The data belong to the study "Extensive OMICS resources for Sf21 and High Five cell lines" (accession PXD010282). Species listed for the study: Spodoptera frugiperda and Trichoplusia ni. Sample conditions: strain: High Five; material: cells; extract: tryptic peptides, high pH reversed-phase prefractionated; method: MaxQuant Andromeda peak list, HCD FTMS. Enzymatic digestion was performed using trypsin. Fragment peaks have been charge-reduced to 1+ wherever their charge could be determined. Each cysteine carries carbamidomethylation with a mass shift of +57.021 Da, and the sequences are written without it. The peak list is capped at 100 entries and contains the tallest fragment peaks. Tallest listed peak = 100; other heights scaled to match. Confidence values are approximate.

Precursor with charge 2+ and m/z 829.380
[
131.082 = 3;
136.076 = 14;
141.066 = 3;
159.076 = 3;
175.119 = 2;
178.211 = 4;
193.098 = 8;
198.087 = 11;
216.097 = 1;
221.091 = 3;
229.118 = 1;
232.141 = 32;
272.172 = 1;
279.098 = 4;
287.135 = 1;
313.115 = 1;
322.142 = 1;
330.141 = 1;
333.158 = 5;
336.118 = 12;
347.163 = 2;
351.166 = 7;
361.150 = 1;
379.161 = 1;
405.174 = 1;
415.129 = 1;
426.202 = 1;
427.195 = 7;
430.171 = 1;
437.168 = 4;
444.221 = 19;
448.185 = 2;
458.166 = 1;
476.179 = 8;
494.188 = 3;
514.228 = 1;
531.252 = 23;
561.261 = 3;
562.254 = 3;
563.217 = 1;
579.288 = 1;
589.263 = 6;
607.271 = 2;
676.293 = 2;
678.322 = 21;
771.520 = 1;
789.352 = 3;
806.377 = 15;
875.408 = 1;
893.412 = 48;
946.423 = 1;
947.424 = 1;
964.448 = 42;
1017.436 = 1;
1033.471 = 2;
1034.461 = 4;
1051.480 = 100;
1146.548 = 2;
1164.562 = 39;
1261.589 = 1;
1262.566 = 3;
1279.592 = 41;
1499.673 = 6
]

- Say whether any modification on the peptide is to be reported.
  None.

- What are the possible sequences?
  - GTGYDLSASQFSPDGR	99%

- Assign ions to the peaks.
  131.082: a2
136.076: immonium Y
141.066: b2-H2O
159.076: b2
175.119: y1
193.098: internal GY-CO
198.087: b3-H2O
216.097: b3
221.091: internal GY
229.118: internal DL
232.141: y2
279.098: internal YD
287.135: internal ASQ
322.142: internal TGY
330.141: y3-NH3
336.118: internal GYD
347.163: y3
351.166: a4
361.150: b4-H2O
379.161: b4
427.195: y4-NH3
437.168: internal TGYD
444.221: y4
476.179: b5-H2O
494.188: b5
514.228: y5-NH3
531.252: y5
589.263: b6-H2O
607.271: b6
676.293: b7-H2O
678.322: y6
789.352: y7-NH3
806.377: y7
875.408: y8-H2O
893.412: y8
947.424: y9-NH3
964.448: y9
1033.471: y10-H2O
1034.461: y10-NH3
1051.480: y10
1146.548: y11-H2O
1164.562: y11
1261.589: y12-H2O
1262.566: y12-NH3
1279.592: y12
1499.673: y14

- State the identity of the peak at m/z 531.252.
  The signal at m/z 531.252 corresponds to y5, namely the last 5 residues (SPDGR), charge 1+.

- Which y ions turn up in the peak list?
  y1, y2, y3, y4, y5, y6, y7, y8, y9, y10, y11, y12 and y14.

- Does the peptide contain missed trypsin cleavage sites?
  No missed sites.

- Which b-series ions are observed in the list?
  b2, b3, b4, b5 and b6.